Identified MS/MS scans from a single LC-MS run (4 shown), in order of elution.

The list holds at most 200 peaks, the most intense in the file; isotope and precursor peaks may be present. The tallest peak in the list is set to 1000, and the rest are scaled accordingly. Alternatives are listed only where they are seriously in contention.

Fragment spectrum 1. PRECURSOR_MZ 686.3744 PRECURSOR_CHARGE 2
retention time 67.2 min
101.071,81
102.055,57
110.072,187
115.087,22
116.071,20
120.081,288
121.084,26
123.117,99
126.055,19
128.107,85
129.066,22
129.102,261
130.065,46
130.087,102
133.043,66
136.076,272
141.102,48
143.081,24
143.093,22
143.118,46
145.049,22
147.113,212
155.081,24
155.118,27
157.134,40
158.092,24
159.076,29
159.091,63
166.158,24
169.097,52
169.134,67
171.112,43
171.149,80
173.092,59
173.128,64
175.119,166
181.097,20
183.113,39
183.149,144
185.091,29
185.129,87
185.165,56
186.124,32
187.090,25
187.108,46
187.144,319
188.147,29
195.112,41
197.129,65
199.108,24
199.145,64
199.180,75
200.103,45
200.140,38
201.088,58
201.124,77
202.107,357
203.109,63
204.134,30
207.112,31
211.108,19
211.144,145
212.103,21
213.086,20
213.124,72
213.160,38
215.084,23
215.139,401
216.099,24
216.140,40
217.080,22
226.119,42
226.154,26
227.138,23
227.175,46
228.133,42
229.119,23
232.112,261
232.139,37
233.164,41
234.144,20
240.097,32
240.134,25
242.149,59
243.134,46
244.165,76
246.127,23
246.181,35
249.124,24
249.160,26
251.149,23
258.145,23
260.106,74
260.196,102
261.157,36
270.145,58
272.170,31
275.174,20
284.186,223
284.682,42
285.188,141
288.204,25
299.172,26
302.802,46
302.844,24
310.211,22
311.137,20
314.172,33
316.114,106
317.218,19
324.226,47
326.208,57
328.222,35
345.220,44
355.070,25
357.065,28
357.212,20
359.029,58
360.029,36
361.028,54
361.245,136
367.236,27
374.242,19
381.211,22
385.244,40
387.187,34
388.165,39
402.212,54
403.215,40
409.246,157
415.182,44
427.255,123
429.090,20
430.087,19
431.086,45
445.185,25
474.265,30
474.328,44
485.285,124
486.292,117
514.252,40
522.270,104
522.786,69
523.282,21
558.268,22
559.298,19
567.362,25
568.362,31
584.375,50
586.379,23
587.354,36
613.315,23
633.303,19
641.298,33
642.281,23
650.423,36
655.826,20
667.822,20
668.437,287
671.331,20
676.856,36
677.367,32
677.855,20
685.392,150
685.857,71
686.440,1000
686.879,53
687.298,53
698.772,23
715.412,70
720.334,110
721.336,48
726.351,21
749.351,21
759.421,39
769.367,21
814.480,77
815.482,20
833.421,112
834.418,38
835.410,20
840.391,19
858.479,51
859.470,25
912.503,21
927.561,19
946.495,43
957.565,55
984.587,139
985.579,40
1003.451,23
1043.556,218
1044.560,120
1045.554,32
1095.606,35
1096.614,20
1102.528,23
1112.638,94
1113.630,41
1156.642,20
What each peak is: 175.119 = y1 | 232.139 = y2 | 345.220 = y3 | 474.265 = y4 | 587.354 = y5 | 715.412 = y6 | 814.480 = y7 | 927.561 = y8 | 984.587 = y9 | 1112.638 = y10 | 260.106 = b2 | 388.165 = b3 | 445.185 = b4 | 558.268 = b5 | 158.092 = y1-NH3 | 1095.606 = y10-NH3 | 133.043 = a1 | 232.112 = a2 | 677.367 = precursor-H2O(2+) | 101.071 = imm Q | 102.055 = imm E | 815.482 = y7 M+1 | 1096.614 = y10-NH3 M+1
ID: C[+57.0215]VQGLVQLEIGR
Posterior probability: 0.90
Lower-ranked matches: nothing close
Molecular formula: C58H102N18O18S; Calculated monoisotopic mass: 1370.7340 Da; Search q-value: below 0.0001; Protein match: InaD-like protein (Patj, Q63ZW7); Location: 1637-1648

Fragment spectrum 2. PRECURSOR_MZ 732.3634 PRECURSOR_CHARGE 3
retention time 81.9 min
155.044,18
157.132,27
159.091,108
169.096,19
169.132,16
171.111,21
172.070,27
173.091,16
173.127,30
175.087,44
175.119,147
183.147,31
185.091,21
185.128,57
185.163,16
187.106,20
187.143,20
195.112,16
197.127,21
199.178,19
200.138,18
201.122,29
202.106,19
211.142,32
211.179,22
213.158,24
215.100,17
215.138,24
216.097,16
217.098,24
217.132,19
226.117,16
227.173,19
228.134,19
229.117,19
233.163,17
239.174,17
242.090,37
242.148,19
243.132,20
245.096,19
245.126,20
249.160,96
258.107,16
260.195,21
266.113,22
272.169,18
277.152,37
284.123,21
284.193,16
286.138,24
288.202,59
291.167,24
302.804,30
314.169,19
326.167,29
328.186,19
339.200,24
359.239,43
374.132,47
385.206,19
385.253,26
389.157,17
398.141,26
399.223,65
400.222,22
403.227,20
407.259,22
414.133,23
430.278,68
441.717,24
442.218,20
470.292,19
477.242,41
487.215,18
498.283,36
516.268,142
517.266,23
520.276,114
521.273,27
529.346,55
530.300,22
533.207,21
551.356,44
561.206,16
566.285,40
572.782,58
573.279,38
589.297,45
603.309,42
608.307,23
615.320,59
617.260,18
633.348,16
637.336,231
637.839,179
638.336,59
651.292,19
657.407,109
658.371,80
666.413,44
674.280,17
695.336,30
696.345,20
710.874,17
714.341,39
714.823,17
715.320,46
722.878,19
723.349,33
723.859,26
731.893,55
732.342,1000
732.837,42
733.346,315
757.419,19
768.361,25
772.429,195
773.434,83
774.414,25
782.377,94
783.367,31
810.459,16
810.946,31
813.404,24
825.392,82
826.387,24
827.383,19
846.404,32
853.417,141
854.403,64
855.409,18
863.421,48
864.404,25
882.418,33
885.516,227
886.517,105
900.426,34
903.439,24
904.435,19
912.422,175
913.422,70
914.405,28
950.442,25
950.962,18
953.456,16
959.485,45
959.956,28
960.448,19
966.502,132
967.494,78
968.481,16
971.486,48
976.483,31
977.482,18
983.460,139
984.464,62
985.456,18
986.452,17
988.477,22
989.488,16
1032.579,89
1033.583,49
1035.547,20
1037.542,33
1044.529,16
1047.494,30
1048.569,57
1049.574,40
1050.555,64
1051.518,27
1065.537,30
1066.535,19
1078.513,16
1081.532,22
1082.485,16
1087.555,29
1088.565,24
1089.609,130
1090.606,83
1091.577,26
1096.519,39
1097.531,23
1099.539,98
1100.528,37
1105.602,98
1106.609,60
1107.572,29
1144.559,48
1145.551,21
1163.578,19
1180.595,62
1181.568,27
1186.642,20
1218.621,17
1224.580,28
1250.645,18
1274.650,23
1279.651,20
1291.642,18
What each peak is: 175.119 = y1 | 403.227 = y3 | 566.285 = y4 | 637.336 = y5 | 768.361 = y6 | 825.392 = y7 | 912.422 = y8 | 983.460 = y9 | 1224.580 = y11 | 211.142 = b2 | 339.200 = b3 | 551.356 = b5 | 813.404 = b7 | 971.486 = b9 | 1099.539 = b10 | 1078.513 = y10-H2O | 953.456 = b9-H2O | 1035.547 = b10-CH4SO | 1081.532 = b10-H2O | 183.147 = a2 | 216.097 = internal ASG | 328.186 = internal LVD | 638.336 = y5 M+1 | 913.422 = y8 M+1 | 984.464 = y9 M+1
ID: LPQLVDM[+15.9949]SAQIASGMAYVER
Posterior probability: 0.99
Lower-ranked matches: nothing close
Molecular formula: C94H155N25O31S2; Calculated monoisotopic mass: 2194.0762 Da; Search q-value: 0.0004; Protein match: Proto-oncogene tyrosine-protein kinase Src (Src, P05480); Location: 362-381
Looks chimeric with: GNWGYLDQVAALR [z=2] - 172.070 = b2 | 288.202 = y2 | 359.239 = y3 | 430.278 = y4 | 529.346 = y5 | 772.429 = y7 | 885.516 = y8 | 1048.569 = y9 | 1105.602 = y10

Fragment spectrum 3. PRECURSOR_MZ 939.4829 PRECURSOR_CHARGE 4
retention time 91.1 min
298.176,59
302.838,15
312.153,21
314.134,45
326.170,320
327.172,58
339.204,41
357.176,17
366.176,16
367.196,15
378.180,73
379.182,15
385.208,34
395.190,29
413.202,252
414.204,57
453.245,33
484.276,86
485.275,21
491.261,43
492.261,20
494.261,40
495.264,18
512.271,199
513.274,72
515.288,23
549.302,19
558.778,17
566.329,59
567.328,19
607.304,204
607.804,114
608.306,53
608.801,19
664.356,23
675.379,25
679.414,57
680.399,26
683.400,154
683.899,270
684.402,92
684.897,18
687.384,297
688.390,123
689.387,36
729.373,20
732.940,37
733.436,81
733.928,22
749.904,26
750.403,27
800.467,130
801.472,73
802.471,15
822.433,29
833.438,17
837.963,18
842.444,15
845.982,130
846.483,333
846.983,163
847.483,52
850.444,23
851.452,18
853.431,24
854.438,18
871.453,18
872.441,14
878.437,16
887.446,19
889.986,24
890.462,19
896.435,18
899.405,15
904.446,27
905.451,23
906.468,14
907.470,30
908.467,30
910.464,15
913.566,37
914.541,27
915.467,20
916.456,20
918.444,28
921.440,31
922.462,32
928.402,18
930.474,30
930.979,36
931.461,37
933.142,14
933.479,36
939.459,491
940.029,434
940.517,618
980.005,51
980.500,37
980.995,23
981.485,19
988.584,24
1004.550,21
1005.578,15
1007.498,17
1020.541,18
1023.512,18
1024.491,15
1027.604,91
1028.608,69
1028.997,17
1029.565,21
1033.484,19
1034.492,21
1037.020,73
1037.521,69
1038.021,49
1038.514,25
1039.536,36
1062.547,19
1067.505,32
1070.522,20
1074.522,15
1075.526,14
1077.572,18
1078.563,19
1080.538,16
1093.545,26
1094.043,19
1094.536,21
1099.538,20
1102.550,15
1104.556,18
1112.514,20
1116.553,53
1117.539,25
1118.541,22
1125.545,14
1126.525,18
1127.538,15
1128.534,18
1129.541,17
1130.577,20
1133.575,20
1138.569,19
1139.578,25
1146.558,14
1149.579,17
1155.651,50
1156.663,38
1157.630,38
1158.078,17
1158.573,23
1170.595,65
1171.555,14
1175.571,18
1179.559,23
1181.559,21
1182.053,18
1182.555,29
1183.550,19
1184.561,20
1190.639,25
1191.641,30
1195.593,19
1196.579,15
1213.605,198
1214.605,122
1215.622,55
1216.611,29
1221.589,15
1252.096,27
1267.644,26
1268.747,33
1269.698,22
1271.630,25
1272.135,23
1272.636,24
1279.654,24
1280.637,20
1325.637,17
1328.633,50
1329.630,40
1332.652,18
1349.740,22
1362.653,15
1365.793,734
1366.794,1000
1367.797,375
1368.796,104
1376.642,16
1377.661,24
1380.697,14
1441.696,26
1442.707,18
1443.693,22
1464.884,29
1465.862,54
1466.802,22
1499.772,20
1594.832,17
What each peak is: 1116.553 = y9 | 558.778 = y9(2+) | 1213.605 = y10 | 607.304 = y10(2+) | 1328.633 = y11 | 1441.696 = y12 | 1130.577 = y30(3+) | 366.176 = b3 | 749.904 = b14(2+) | 915.467 = b17(2+) | 980.005 = b18(2+) | 1037.020 = b19(2+) | 1093.545 = b20(2+) | 729.373 = b20(3+) | 1271.630 = b23(2+) | 887.446 = y7-NH3 | 1099.538 = y9-NH3 | 1195.593 = y10-H2O | 1196.579 = y10-NH3 | 675.379 = b6-H2O | 906.468 = b17-H2O(2+) | 607.804 = y10(2+) M+1 | 608.306 = y10(2+) M+2 | 750.403 = b14(2+) M+1 | 980.500 = b18(2+) M+1 | 980.995 = b18(2+) M+2 | 1037.521 = b19(2+) M+1 | 1038.021 = b19(2+) M+2 | 1038.514 = b19(2+) M+3 | 1094.043 = b20(2+) M+1 | 1094.536 = b20(2+) M+2 | 1214.605 = y10 M+1 | 1272.135 = b23(2+) M+1 | 1272.636 = b23(2+) M+2 | 1329.630 = y11 M+1 | 1442.707 = y12 M+1
ID: HDIITLLGVGGHWVTTEENLQLDPPDSHC[+57.0215]LFLK
Posterior probability: 0.90
Lower-ranked matches: nothing close
Molecular formula: C169H260N44O51S; Calculated monoisotopic mass: 3753.8825 Da; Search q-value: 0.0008; Protein match: Quinone oxidoreductase-like protein 1 (Cryzl1, Q921W4); Location: 245-277
Looks chimeric with: VSPEVPLQNILPVIC[+57.0215]AK [z=2] - 378.180 = y3 | 413.202 = b4 | 491.261 = y4 | 512.271 = b5 | 687.384 = y6 | 800.467 = y7 | 1155.651 = y10 | 1365.793 = y12

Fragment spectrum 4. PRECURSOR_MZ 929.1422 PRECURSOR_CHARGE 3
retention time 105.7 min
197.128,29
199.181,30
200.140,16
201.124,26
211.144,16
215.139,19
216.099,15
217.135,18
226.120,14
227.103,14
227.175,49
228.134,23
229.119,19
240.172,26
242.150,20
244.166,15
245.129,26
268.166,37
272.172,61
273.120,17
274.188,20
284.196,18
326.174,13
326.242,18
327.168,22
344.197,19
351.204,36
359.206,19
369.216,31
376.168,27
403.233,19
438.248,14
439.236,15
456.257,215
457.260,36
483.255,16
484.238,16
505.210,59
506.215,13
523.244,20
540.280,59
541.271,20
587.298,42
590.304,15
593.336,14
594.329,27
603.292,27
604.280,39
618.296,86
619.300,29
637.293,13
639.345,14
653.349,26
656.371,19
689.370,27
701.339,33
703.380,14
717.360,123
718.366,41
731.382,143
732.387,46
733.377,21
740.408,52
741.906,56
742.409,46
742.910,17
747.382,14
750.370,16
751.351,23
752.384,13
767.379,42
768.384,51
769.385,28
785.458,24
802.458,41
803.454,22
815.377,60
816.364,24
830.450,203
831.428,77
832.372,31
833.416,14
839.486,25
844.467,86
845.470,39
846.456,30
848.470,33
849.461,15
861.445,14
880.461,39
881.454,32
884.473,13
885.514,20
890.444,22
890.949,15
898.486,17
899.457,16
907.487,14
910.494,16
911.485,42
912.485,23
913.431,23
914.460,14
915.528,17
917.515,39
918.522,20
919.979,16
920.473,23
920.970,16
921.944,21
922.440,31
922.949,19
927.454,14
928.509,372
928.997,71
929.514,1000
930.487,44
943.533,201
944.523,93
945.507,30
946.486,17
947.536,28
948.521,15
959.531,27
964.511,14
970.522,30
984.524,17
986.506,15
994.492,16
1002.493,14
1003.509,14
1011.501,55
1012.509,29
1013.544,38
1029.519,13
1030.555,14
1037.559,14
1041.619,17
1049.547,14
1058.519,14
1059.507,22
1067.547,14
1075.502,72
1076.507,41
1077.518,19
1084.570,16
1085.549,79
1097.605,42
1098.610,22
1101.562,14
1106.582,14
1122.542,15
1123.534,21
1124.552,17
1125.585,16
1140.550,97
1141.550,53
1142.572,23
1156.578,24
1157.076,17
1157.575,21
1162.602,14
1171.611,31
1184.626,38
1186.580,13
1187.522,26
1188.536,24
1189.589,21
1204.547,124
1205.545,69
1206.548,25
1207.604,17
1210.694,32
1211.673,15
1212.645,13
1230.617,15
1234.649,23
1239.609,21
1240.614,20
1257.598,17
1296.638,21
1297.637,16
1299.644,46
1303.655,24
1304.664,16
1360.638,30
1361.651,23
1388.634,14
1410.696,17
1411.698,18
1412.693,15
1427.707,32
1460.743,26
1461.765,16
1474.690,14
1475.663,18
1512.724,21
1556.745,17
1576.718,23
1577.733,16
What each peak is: 272.172 = y2 | 359.206 = y3 | 456.257 = y4 | 587.298 = y5 | 701.339 = y6 | 815.377 = y7 | 1075.502 = y9 | 1204.547 = y10 | 1360.638 = y12 | 1474.690 = y13 | 921.944 = y17(2+) | 197.128 = b2 | 344.197 = b3 | 604.280 = b5 | 717.360 = b6 | 830.450 = b7 | 943.533 = b8 | 1097.605 = b10 | 1210.694 = b11 | 438.248 = y4-H2O | 1011.501 = y9-CH4SO | 1140.550 = y10-CH4SO | 1187.522 = y10-NH3 | 1239.609 = y11-CH4SO | 1296.638 = y12-CH4SO | 913.431 = y17-NH3(2+) | 689.370 = a6 | 802.458 = a7 | 268.166 = internal IPG | 273.120 = internal TNG | 369.216 = internal PGIT | 376.168 = internal PFM | 483.255 = internal PGITN | 505.210 = internal PFME | 540.280 = internal PGITNG | 618.296 = internal PFMEL | 731.382 = internal PFMELI | 457.260 = y4 M+1 | 506.215 = internal PFME M+1 | 619.300 = internal PFMEL M+1 | 718.366 = b6 M+1 | 732.387 = internal PFMELI M+1 | 922.440 = y17(2+) M+1 | 922.949 = y17(2+) M+2 | 1012.509 = y9-CH4SO M+1 | 1076.507 = y9 M+1 | 1077.518 = y9 M+2 | 1098.610 = b10 M+1 | 1141.550 = y10-CH4SO M+1 | 1205.545 = y10 M+1 | 1206.548 = y10 M+2 | 1240.614 = y11-CH4SO M+1 | 1297.637 = y12-CH4SO M+1 | 1361.651 = y12 M+1
ID: VPFMELIIPGITNGVEM[+15.9949]LNNMPSPR
Posterior probability: 0.99
Lower-ranked matches: nothing close
Molecular formula: C123H201N31O36S3; Calculated monoisotopic mass: 2784.4013 Da; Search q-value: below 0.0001; Protein match: Sulfotransferase 1 family member D1 (Sult1d1, Q3UZZ6); Location: 79-103

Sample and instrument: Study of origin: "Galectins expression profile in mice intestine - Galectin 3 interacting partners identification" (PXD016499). Material from Mus musculus was analysed. Sample conditions: strain: C57BL/6; material: jejunum enterocytes. The digest was prepared with trypsin. The technique used to fragment the peptides was HCD.